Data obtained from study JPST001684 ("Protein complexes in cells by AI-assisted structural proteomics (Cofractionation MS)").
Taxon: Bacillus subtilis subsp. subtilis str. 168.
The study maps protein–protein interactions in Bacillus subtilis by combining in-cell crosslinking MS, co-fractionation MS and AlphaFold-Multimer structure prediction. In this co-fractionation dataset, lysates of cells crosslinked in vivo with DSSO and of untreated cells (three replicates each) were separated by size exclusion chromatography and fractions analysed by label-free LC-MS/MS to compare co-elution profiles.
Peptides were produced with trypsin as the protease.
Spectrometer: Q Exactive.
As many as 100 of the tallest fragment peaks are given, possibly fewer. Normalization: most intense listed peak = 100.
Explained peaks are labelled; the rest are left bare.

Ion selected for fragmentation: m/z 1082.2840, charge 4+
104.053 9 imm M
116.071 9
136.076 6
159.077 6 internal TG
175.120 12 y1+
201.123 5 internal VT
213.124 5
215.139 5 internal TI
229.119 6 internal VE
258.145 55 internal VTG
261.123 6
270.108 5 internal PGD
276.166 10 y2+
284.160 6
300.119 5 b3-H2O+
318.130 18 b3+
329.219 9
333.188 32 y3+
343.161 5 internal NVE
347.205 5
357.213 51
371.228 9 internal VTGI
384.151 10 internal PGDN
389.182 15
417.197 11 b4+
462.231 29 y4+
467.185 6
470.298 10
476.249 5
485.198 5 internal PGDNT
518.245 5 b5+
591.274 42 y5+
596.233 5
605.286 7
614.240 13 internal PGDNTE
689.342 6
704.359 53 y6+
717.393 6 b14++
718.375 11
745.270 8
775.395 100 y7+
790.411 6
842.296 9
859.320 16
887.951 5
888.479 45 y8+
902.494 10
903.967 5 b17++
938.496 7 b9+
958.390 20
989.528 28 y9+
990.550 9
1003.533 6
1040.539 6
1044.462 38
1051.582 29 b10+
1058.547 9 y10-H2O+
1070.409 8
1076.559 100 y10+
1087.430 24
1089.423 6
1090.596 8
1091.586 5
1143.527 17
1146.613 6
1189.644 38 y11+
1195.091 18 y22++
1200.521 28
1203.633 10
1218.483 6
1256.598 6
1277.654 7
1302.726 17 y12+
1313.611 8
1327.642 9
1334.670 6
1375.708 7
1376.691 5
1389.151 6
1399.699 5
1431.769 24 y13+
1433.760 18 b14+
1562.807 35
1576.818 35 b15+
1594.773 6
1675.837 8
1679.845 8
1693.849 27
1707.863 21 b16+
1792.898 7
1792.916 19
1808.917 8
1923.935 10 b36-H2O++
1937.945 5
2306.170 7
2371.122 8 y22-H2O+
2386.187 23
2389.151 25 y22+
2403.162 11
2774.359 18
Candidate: TTDVTGIIHLPEGVE[Methyl]MVMPGDNTEMNVELISTIAIEEGTR
ID confidence: 55%
Alternatives: TTDVTGIIHLPEGVEMVMPGDNTE[Methyl]MNVELISTIAIEEGTR (prob. 15%); TTDVTGIIHLPEGVEMVMPGD[Methyl]NTEMNVELISTIAIEEGTR (prob. 10%)